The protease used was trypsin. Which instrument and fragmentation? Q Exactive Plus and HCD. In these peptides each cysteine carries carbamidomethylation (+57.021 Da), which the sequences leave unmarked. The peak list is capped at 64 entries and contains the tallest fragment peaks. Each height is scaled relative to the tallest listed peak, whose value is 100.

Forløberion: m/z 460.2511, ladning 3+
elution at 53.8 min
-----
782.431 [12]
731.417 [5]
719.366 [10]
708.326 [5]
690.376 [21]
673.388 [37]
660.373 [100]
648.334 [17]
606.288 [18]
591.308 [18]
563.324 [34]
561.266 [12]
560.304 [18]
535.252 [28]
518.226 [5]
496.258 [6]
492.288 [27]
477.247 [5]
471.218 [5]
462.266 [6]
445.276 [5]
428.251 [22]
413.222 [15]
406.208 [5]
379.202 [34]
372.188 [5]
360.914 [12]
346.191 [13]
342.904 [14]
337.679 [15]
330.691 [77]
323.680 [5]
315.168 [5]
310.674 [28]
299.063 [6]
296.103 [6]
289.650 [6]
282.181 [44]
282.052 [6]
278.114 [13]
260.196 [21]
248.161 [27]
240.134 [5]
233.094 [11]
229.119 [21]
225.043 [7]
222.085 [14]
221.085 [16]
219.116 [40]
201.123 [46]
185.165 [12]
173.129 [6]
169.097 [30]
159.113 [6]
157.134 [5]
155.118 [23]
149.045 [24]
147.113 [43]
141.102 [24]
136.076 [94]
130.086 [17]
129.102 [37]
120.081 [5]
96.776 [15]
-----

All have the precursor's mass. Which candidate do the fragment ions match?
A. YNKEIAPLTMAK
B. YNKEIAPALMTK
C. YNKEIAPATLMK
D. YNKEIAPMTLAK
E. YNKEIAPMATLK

(B)

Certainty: firm, 99%
Annotated peaks: 129.102 is y1-H2O, 130.086 is y1-NH3, 136.076 is imm(Y), 141.102 is int AP-CO, 147.113 is y1, 169.097 is int AP, 233.094 is int MT, 240.134 is int APA, 248.161 is y2, 278.114 is b2, 282.181 is int IAP, 330.691 is y6++, 372.188 is int NKE, 379.202 is y3, 406.208 is b3, 413.222 is int PALM, 492.288 is y4, 518.226 is b4-NH3, 535.252 is b4, 563.324 is y5, 648.334 is b5, 660.373 is y6, 719.366 is b6, 731.417 is y7